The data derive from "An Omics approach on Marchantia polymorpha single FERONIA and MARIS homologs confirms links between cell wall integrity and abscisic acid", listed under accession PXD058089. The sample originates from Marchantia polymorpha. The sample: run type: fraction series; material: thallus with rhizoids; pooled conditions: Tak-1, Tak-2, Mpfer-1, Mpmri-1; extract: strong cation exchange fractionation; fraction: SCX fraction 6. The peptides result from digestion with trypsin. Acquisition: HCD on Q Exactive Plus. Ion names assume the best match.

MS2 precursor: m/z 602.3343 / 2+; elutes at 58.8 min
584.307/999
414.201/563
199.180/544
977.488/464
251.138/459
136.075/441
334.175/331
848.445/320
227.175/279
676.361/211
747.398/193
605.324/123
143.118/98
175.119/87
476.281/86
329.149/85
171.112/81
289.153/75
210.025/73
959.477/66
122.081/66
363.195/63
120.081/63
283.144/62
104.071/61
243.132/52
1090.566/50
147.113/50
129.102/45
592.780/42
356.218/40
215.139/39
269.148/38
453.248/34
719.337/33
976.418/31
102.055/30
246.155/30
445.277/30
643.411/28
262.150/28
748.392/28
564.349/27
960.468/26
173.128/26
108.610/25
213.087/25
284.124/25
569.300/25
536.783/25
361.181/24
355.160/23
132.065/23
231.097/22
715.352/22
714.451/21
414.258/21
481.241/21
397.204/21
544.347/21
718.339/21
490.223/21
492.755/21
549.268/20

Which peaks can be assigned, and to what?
{"imm E": 102.055, "y1": 175.119, "a2": 199.180, "b2": 227.175, "y2": 262.150, "b3": 356.218, "y3": 363.195, "y4": 476.281, "y10-H2O(2+)": 536.783, "y5": 605.324, "y6": 676.361, "y7": 747.398, "y8": 848.445, "y9-H2O": 959.477, "y9-NH3": 960.468, "y9": 977.488, "y10": 1090.566}

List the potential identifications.
LLETAAEITSR 0.99

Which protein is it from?
Clathrin/coatomer adaptor adaptin-like N-terminal domain-containing protein (Mp_4g10170, A0AAF6B8C6), residues 310 to 320 (shared; other genes: 1).

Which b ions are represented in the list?
b2 and b3.

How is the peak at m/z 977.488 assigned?
The peak at m/z 977.488 comes from y9, that is, the last 9 residues (ETAAEITSR), charge 1+.